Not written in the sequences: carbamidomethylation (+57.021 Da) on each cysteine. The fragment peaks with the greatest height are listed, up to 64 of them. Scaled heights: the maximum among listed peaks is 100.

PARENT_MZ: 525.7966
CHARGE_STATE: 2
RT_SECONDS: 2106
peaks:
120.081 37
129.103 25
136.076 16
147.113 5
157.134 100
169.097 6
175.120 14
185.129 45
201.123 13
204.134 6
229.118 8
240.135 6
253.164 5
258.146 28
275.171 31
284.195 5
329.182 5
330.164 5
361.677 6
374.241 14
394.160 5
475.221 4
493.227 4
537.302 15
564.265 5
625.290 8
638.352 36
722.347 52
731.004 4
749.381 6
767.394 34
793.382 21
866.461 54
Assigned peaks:
- y1 +K, 147.113
- y2 +G, 204.134
- y3 +A, 275.171
- y4 +V, 374.241
- y5 +Y, 537.302
- y6 +T, 638.352
- y7 +E, 767.394
- y8 +V, 866.461
- b2 +AI, 185.129
- b3 +V, 284.195
- y1-H2O, 129.103
- y3-NH3, 258.146
- y7-H2O, 749.381
- a2, 157.134
- internal-VE-CO, 201.123
- internal-VE, 229.118
- internal-VET, 330.164
- internal-ETY, 394.160
- internal-VETY, 493.227
- Imm-Y, 136.076
Plausible peptides: {"AIVETYVAGK": 0.99}
PTMs: none | Formula: C48H79N11O15 | Mass error: +2.8 ppm | Cleavages seen: 8 of 9 | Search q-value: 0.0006 | Protein match: Guanine deaminase (BruAb1_0380, Q57F06) | Protein positions: 418-427 | Taxon: Brucella abortus | Measured neutral mass: 1049.579 Da

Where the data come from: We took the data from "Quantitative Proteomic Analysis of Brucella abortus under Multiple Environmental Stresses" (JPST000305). The sample material stems from Brucella abortus. The sample: strain: 104-M; material: cells. The peptides result from digestion with trypsin. Spectra from Q Exactive.